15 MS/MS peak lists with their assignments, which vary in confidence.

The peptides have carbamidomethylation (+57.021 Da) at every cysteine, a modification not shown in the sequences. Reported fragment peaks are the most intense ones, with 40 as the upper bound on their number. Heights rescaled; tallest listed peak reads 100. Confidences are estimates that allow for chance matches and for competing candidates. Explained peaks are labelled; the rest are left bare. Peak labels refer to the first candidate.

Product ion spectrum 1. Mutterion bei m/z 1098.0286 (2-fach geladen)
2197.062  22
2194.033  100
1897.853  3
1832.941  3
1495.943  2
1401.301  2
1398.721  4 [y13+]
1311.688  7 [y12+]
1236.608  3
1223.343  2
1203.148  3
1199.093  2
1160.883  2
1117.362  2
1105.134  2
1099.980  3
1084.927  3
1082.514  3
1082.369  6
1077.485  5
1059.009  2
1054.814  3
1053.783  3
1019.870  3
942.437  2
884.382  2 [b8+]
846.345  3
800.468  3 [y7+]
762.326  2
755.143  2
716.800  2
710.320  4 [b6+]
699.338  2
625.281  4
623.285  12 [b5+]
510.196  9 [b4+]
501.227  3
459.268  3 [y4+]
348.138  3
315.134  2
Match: SCVYISSSPDEVALVEGVQR [0.90]
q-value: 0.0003
Precursor neutral mass: 2194.043 Da

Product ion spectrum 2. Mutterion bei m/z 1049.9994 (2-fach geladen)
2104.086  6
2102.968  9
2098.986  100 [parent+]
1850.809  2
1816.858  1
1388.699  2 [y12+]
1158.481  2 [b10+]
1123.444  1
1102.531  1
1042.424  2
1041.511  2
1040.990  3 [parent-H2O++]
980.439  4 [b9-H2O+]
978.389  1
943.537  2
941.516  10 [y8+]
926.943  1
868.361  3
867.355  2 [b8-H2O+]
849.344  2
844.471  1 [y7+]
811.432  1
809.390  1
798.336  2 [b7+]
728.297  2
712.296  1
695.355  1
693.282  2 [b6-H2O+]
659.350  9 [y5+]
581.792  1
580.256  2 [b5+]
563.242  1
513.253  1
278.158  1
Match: TFTETMSSLCPGKPWQTK [0.90]
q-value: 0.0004
Source protein: MYG1 exonuclease (Myg1, Q9JK81)
Precursor neutral mass: 2097.984 Da

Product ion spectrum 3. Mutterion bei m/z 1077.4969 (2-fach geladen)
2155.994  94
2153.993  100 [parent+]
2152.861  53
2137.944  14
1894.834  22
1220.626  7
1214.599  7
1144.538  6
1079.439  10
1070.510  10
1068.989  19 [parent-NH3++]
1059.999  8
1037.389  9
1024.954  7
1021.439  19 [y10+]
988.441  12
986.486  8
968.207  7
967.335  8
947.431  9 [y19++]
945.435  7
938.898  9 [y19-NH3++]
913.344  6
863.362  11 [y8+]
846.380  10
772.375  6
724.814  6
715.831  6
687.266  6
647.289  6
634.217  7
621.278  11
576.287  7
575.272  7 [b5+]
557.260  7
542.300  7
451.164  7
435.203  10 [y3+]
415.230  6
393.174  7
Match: LFQEGSTADALGTGADGQMER [0.90]
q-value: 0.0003
Source protein: Interleukin-6 receptor subunit beta (Il6st, Q00560)
Precursor neutral mass: 2152.979 Da

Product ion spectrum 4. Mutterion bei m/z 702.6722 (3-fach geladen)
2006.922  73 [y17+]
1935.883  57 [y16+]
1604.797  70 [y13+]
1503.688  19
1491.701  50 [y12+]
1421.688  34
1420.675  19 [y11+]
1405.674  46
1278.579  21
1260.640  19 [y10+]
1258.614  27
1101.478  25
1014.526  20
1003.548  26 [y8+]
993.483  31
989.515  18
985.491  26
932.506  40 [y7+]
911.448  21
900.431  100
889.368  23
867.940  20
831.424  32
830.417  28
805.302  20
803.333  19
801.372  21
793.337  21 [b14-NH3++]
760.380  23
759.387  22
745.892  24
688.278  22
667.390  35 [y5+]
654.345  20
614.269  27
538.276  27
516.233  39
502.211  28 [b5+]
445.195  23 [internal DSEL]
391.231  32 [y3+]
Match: VADSELACEQAHQYLIMK [0.99]
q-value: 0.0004
Source protein: EF-hand calcium-binding domain-containing protein 6 (Efcab6, Q6P1E8)
Precursor neutral mass: 2104.995 Da

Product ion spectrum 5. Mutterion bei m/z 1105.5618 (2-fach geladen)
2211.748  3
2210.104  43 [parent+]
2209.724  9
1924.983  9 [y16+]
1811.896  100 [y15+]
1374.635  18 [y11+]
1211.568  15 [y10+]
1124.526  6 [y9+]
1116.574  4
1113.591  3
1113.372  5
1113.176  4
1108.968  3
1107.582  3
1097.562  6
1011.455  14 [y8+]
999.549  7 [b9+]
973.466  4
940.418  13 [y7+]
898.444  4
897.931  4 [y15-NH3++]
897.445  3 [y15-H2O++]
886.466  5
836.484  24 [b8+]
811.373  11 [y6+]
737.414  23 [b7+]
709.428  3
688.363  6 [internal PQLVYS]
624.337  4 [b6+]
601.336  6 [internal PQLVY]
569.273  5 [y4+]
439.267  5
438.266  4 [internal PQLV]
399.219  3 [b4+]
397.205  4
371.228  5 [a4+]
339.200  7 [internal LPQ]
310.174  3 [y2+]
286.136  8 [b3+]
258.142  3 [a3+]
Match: GDILPQLVYSLAEQNCVYK [0.99]
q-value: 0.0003
Source protein: Sperm-associated antigen 6 (Spag6, Q3V0U9)
Precursor neutral mass: 2209.109 Da

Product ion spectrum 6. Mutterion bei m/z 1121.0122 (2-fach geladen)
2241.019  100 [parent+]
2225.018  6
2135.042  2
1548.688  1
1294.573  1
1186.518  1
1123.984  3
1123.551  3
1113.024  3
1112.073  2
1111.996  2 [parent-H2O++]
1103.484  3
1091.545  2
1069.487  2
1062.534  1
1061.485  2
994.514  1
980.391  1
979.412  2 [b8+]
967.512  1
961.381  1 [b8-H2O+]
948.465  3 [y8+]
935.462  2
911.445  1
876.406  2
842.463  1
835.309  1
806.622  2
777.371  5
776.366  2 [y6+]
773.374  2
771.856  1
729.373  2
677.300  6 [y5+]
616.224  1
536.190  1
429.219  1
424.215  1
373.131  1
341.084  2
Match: YQNEEDSLGGSLATVCDINR [0.60] / other [0.40]
Precursor neutral mass: 2240.010 Da

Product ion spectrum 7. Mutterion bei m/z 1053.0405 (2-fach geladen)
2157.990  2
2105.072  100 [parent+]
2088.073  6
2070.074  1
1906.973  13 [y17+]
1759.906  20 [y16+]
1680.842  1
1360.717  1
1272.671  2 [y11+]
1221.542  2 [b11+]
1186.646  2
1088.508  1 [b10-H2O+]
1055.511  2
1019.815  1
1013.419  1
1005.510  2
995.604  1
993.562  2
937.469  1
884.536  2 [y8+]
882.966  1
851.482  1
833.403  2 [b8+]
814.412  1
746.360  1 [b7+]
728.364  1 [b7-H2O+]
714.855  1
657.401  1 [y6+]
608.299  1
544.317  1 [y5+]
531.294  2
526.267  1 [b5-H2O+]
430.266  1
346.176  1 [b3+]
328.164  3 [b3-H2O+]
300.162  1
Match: PTFPTTTSSWDNLLNALAR [0.90]
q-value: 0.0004
Source protein: Transmembrane and coiled-coil domain-containing protein 2 (Tmco2, P0C1V4)
Precursor neutral mass: 2104.066 Da

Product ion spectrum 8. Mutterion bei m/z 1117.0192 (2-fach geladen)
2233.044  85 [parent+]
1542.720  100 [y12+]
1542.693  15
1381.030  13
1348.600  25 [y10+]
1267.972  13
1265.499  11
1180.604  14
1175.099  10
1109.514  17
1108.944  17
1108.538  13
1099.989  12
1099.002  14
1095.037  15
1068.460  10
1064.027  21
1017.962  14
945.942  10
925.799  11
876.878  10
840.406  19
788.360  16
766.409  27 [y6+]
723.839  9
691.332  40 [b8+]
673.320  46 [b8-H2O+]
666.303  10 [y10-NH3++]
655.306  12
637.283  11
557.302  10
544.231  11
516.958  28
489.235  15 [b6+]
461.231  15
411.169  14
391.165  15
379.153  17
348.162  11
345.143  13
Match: SIGSSGTTPPYCCVDLYSLR [0.60] / other [0.40]
Precursor neutral mass: 2232.024 Da

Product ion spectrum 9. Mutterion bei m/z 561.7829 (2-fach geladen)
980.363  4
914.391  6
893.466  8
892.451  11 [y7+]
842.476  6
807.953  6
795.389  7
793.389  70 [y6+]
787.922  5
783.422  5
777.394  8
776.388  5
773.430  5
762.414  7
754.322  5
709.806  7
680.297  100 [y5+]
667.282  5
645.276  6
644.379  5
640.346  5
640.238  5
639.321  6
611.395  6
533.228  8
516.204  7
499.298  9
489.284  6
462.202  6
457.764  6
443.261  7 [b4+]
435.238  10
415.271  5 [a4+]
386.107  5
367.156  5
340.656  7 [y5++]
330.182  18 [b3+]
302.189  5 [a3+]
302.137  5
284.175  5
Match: MVVLECMLK [0.65] / other [0.35]
Precursor neutral mass: 1121.551 Da

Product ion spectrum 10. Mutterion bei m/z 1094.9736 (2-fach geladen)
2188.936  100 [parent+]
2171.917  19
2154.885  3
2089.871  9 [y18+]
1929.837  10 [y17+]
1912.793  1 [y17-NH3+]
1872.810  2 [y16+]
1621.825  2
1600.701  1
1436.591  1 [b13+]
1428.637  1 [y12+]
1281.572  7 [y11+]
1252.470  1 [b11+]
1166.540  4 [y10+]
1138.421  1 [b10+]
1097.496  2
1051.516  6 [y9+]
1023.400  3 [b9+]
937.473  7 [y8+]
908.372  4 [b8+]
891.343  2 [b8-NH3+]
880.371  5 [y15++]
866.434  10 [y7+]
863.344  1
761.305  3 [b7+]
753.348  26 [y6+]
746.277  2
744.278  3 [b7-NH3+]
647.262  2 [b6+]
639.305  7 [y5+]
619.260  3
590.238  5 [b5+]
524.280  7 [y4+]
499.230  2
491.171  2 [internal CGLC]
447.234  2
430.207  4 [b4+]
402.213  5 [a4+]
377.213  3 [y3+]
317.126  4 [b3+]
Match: VCGLCGNFDDNAINDFTTR [0.99]
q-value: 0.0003
Precursor neutral mass: 2187.933 Da

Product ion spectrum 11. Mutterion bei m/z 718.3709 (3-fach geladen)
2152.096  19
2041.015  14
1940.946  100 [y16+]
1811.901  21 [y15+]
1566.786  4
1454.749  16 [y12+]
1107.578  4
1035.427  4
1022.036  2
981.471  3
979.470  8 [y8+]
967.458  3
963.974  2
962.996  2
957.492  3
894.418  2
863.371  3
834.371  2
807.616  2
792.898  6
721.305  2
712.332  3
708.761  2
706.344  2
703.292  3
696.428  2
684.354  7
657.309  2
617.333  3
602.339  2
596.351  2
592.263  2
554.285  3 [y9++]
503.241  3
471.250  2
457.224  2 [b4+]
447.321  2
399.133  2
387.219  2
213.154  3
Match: LVEDLESFLKPYSVEEQK [0.90]
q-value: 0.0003
Source protein: Sodium/potassium-transporting ATPase subunit beta-3 (Atp1b3, P97370)
Precursor neutral mass: 2152.091 Da

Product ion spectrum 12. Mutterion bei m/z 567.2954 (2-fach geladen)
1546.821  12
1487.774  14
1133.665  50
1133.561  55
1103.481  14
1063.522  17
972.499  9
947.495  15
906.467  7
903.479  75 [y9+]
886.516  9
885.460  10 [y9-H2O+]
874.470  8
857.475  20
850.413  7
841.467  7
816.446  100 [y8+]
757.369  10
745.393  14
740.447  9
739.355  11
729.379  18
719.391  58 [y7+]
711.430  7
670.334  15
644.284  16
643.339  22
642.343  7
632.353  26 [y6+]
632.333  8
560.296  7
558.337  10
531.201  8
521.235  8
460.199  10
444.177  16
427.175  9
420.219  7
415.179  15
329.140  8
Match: MVSPSGSDLLK [0.90]
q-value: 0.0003
Source protein: Cysteine-rich secretory protein 1 (Crisp1, Q03401)
Precursor neutral mass: 1132.576 Da

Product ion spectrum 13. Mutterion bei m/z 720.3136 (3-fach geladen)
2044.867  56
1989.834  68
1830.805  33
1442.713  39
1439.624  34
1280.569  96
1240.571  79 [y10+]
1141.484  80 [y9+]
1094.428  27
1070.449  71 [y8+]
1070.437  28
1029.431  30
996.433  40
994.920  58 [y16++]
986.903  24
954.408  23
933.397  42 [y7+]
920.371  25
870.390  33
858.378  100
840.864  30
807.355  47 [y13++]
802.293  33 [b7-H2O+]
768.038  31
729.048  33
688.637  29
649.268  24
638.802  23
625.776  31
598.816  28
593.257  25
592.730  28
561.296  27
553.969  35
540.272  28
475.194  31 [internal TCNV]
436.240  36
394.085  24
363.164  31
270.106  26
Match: VACNTCNVVAHCFENAHR [0.90]
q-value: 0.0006
Source protein: DNA topoisomerase 3-beta-1 (Top3b, Q9Z321)
Precursor neutral mass: 2157.919 Da

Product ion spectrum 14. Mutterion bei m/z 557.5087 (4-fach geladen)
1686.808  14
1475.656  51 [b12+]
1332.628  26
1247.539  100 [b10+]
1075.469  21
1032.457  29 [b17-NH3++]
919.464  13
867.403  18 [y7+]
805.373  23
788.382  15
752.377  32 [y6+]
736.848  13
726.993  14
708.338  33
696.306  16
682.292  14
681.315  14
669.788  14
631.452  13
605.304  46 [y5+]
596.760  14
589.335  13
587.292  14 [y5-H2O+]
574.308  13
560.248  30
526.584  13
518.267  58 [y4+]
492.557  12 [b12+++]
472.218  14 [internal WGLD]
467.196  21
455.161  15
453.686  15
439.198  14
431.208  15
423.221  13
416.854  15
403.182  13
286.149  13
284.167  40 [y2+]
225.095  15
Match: HEEEKDHVWGLDFSSFHK [0.90]
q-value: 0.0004
Source protein: Dynein, axonemal, heavy chain 6 (Dnah6, E9Q0B6)
Precursor neutral mass: 2226.006 Da

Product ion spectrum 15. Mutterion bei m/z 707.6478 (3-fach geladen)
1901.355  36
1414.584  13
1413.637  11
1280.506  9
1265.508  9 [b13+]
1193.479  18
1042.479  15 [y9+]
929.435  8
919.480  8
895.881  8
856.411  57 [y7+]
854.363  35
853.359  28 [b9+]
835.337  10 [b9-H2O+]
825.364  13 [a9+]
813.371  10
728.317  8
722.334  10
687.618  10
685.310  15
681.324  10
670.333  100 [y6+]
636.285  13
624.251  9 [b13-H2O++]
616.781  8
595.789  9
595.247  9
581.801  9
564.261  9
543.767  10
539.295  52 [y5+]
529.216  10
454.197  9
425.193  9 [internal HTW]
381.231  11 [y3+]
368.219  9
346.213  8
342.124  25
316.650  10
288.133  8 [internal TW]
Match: DGGGAHTWAPEDAWMGTHPK [0.90]
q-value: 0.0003
Source protein: tRNA-splicing endonuclease subunit Sen15 (Tsen15, Q8R3W5)
Precursor neutral mass: 2119.922 Da

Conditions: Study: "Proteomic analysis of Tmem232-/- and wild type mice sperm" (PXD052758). The specimen is from Mus musculus. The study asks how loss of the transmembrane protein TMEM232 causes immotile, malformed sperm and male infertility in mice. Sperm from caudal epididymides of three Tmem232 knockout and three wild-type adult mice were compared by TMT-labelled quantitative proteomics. enzyme=trypsin. The measurements were made on timsTOF Pro. Note that fragments of known charge are reported as if singly charged.